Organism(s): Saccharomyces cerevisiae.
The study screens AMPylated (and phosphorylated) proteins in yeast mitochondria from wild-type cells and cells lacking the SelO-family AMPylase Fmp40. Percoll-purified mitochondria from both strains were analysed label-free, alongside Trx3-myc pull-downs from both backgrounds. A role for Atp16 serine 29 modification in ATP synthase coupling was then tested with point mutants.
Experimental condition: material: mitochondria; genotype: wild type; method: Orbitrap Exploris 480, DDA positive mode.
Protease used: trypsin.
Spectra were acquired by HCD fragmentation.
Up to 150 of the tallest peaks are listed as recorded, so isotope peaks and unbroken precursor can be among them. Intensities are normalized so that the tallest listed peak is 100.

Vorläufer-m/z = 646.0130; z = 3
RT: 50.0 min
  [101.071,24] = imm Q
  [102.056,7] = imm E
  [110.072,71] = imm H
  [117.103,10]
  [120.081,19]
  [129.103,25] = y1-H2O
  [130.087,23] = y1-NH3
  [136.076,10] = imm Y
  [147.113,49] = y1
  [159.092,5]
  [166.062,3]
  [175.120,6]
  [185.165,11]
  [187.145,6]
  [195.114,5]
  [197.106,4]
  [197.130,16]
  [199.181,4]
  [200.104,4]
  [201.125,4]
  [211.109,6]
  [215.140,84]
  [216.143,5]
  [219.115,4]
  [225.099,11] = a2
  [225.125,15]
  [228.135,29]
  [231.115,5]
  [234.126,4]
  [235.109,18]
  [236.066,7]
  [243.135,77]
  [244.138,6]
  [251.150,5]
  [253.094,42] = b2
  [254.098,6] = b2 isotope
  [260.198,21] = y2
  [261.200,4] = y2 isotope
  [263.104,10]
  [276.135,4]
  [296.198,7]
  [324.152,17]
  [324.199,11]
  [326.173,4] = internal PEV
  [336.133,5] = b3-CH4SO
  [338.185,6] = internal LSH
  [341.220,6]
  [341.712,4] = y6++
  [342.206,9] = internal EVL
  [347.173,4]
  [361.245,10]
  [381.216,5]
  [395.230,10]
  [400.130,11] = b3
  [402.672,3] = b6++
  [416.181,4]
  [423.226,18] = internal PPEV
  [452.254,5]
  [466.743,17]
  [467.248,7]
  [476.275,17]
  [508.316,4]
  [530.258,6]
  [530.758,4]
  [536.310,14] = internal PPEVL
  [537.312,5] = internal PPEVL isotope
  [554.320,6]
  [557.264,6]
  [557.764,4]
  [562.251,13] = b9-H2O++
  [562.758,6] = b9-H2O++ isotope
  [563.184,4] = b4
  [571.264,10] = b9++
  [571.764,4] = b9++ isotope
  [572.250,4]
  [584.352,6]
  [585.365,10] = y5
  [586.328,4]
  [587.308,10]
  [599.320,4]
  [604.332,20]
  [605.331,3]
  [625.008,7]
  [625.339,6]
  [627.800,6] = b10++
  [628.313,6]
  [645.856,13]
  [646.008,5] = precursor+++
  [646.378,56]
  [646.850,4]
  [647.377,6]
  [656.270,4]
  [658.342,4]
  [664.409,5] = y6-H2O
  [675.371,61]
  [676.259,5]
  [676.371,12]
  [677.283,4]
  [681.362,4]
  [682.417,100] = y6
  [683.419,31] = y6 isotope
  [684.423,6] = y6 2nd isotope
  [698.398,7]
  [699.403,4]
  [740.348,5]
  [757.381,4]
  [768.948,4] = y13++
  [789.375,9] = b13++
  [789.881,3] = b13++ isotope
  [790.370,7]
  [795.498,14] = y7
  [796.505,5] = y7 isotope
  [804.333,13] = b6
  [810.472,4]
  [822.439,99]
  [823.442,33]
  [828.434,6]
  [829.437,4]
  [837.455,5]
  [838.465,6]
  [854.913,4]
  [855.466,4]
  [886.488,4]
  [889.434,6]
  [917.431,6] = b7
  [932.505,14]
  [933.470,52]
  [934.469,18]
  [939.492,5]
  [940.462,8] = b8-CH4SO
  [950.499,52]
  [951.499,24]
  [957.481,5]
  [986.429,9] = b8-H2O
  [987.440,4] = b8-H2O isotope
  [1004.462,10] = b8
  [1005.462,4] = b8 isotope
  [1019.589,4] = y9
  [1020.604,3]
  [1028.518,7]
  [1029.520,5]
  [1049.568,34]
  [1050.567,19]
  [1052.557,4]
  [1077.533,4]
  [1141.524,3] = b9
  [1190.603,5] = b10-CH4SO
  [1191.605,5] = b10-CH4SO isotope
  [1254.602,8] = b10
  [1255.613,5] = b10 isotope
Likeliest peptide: DHM[Oxidation]YLQLSHLPPEVLK
Match probability: 90%
Mods: oxidation on M3; Elemental formula: C88H138N22O25S; Bond coverage: 12 of 15; Protein: Succinate dehydrogenase [ubiquinone] flavoprotein subunit, mitochondrial (SDH1, Q00711); Protein positions: 353-368; Organism: Saccharomyces cerevisiae; Observed mass: 1935.017 Da; Order not shown by the fragments: D1-H2, L5-Q6, P12-E13